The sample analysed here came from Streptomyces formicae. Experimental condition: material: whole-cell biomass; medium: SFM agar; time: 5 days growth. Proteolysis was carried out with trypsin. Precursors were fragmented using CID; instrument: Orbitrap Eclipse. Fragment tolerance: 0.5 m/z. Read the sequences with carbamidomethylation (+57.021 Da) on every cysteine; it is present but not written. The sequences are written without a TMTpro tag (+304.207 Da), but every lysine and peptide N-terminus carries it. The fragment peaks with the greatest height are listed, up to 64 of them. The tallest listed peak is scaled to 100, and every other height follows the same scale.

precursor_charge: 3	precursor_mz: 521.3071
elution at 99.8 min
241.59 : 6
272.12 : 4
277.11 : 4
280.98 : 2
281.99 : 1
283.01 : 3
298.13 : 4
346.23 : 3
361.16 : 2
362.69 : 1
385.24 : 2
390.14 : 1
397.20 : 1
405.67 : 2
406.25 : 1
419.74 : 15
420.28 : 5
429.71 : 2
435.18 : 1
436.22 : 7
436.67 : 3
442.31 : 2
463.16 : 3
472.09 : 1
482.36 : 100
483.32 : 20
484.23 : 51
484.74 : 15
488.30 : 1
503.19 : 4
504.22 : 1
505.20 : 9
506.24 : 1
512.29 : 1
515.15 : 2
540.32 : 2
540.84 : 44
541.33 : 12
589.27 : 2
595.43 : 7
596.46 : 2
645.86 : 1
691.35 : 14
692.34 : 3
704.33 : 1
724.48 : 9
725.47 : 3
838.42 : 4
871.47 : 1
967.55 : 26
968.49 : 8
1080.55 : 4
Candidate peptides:
* TVWFELPLPR | confident
Modified residues: only the fixed ones; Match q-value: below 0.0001; Protein's organism: Streptomyces formicae; Order not shown by the fragments: T1-V2, P9-R10
Annotated peaks: 241.59 [y4++], 272.12 [y2], 298.13 [y5++], 419.74 [b4++], 436.22 [y7++], 482.36 [y4], 483.32 [y4 13C], 484.23 [b5++], 505.20 [b2], 506.24 [b2 13C], 540.84 [b6++], 589.27 [b7++], 595.43 [y5], 596.46 [y5 13C], 691.35 [b3], 692.34 [b3 13C], 724.48 [y6], 725.47 [y6 13C], 838.42 [b4], 871.47 [y7], 967.55 [b5], 968.49 [b5 13C], 1080.55 [b6]